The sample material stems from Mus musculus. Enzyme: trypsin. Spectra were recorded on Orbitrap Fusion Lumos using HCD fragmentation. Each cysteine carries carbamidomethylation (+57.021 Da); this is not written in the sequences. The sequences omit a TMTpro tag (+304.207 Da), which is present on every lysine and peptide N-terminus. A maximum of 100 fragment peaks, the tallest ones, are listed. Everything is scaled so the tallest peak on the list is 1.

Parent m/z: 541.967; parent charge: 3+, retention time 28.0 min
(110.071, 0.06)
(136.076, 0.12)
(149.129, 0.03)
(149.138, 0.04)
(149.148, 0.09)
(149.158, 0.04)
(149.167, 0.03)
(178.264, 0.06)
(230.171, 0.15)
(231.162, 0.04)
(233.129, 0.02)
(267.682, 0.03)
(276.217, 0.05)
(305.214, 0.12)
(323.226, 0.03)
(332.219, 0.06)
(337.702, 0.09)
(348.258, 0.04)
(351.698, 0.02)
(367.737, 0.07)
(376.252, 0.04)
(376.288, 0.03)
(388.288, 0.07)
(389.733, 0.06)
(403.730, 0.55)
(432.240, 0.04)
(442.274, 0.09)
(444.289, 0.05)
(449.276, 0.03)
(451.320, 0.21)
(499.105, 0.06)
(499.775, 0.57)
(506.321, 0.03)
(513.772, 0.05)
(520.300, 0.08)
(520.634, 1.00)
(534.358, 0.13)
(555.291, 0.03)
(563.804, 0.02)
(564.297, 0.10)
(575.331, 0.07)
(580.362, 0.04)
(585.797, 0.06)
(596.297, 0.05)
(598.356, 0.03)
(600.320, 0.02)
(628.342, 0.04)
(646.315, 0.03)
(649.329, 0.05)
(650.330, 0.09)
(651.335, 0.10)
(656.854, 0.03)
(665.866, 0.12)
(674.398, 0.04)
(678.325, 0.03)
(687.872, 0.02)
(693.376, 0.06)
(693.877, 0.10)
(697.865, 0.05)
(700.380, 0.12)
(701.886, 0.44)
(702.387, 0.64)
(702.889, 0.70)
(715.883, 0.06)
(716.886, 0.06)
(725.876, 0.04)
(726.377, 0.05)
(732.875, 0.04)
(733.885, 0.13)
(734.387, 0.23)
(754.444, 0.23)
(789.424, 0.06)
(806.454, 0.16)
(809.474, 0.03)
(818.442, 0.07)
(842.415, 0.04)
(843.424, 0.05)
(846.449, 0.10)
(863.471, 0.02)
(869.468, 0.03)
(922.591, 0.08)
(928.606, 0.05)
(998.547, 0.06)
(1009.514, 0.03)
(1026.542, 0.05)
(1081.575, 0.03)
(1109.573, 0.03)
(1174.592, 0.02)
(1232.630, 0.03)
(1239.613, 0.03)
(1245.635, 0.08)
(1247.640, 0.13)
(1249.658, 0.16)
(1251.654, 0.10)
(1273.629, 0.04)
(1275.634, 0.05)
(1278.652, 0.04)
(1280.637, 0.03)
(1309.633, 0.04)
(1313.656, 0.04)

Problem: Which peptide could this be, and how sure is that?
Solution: RMVDGYM(ox)K
Confidence in the match: 0.99

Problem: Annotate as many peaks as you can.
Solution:
p-64^3+	520.634
b4^2+	403.730
y4-64	754.444
y1	451.320
b4	806.454
y2-64	534.358
whole tag	305.214
Imm-Y	136.076
b5-17	846.449
b3-17^2+	337.702
b2-17	575.331
y4	818.442
a6	998.547
b4-17	789.424
b6	1026.542
b6^2+	513.772
b3-17	674.398
b1^2+	231.162
b5^2+	432.240
y5-64	869.468
b7-64	1109.573
y2	598.356
b6-17	1009.514
b5	863.471

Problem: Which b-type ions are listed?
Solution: b1, b4, b5 and b6.